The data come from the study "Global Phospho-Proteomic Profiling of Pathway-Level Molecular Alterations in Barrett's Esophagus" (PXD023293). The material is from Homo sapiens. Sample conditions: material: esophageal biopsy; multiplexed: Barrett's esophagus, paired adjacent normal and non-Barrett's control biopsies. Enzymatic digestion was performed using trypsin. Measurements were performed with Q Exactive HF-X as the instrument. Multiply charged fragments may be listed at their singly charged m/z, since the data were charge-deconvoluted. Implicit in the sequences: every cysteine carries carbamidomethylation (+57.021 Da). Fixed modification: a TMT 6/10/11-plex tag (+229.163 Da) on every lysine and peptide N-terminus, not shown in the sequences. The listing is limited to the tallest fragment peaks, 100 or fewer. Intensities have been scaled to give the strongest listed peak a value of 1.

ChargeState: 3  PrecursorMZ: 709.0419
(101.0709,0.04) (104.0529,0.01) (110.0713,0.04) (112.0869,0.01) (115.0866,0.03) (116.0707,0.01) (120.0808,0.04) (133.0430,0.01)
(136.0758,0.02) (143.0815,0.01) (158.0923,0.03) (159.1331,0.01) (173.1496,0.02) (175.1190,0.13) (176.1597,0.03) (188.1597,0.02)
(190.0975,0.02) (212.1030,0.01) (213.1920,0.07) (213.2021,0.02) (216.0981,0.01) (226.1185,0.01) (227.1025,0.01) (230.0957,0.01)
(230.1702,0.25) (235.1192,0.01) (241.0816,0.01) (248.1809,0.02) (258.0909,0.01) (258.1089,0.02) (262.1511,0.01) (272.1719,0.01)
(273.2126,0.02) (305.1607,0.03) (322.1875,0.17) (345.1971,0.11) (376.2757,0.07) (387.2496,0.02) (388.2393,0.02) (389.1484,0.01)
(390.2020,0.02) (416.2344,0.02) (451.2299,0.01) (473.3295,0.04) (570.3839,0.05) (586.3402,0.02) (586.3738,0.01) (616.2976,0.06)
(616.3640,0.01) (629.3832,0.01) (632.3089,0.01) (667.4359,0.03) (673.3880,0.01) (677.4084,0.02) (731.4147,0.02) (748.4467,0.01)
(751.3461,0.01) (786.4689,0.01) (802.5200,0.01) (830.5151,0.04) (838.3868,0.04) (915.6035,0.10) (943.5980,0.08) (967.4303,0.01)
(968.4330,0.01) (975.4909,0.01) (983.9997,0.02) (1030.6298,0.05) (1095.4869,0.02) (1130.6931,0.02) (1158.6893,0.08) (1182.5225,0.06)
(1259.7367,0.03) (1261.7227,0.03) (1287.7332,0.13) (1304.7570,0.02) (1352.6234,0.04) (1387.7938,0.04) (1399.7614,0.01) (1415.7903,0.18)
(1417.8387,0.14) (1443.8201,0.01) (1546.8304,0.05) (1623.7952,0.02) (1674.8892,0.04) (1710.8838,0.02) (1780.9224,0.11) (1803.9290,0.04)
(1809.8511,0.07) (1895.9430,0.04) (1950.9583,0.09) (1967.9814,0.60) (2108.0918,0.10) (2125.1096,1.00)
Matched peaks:
101.0709  imm Q
104.0529  imm M
112.0869  imm R-NH3
120.0808  imm F
158.0923  y1-NH3
175.1190  y1
226.1185  y3++
230.1702  intact tag
305.1607  y2-NH3
322.1875  y2
345.1971  b1
387.2496  b3++
388.2393  a2
389.1484  EQM internal
416.2344  b2
451.2299  y3
802.5200  a4
830.5151  b4
838.3868  y6
915.6035  a5
943.5980  b5
967.4303  y7
968.4330  y7 isotope
1030.6298  b6
1095.4869  y8
1130.6931  a7
1158.6893  b7
1182.5225  y9
1259.7367  a8
1287.7332  b8
1352.6234  y11
1387.7938  a9
1415.7903  b9
1546.8304  b10
1674.8892  b11
1780.9224  y13
1803.9290  b12
2125.1096  precursor
Best candidate: DAKGISQEQMQEFR
Est. probability: 0.99
Molecular formula: C85[13C]8H151N23[15N]2O29S; Error: -0.0 ppm; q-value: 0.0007; Protein match: Alpha-actinin-4 (ACTN4, O43707); Protein's organism: Homo sapiens; Residues whose order the peaks leave open: none